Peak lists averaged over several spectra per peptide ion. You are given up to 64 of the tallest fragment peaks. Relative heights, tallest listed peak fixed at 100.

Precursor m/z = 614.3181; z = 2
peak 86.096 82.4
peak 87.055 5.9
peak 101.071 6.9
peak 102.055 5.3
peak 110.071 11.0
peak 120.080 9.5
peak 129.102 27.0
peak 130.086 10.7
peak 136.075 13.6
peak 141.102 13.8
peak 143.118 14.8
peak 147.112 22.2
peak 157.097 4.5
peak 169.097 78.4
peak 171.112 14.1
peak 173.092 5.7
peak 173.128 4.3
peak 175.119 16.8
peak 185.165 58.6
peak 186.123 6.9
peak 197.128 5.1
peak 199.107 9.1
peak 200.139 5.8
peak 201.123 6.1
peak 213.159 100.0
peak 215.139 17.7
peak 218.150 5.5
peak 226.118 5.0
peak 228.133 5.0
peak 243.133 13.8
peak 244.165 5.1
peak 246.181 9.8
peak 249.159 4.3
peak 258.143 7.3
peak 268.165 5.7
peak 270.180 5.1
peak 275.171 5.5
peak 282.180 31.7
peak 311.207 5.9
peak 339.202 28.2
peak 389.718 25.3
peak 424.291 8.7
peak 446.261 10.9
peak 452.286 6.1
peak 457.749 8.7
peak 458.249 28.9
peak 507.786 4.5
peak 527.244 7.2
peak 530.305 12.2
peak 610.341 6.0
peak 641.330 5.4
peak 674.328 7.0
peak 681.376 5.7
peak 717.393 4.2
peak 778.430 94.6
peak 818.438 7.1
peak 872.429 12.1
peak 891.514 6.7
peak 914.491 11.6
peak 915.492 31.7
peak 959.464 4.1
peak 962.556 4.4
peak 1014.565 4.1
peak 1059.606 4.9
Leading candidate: IEATM(+15.99)SFTIAK
Match probability: 90%
PTMs: oxidation on M5
Chemical formula: C54H90N12O18S
Theoretical neutral mass: 1226.6217 Da
Bonds covered: 3 of 10
Protein match: Fatty acid oxidation complex subunit alpha (fadB, P21177)
Species: Escherichia coli
Order not shown by the fragments: I1-E2, A3-I9
Annotated peaks: y1 (147.11), y2 (218.15), b2 (243.13), y1-H2O (129.10), y1-NH3 (130.09), y2-H2O (200.14), y2-NH3 (201.12), a2 (215.14), imm(L/I) (86.10), imm(E) (102.06), imm(F) (120.08)

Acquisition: Material from Escherichia coli was analysed. MS/MS fragmentation: HCD.